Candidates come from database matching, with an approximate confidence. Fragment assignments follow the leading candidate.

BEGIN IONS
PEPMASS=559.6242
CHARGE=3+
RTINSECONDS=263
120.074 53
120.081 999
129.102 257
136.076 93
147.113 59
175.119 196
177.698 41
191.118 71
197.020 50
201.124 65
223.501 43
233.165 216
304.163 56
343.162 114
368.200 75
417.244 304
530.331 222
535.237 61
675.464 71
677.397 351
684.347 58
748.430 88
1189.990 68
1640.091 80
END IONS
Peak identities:
120.08,immonium F
175.12,y1
304.16,y2
343.16,b4
417.24,y3
530.33,y4
677.40,y5
748.43,y6
Possible peptides: {"IGGDITNEEAFLIER": 0.99}
Modifications: none; Elemental formula: C73H117N19O26; Monoisotopic mass: 1675.8417 Da; Precursor error: +5.4 ppm; Observed mass: 1675.851 Da

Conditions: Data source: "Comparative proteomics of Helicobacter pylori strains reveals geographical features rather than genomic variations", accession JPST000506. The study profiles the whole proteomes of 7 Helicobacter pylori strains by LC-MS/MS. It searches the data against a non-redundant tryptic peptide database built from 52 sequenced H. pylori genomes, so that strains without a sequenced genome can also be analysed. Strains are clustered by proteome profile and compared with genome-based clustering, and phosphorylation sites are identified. Sample conditions: organism: Helicobacter pylori. The protease here was trypsin.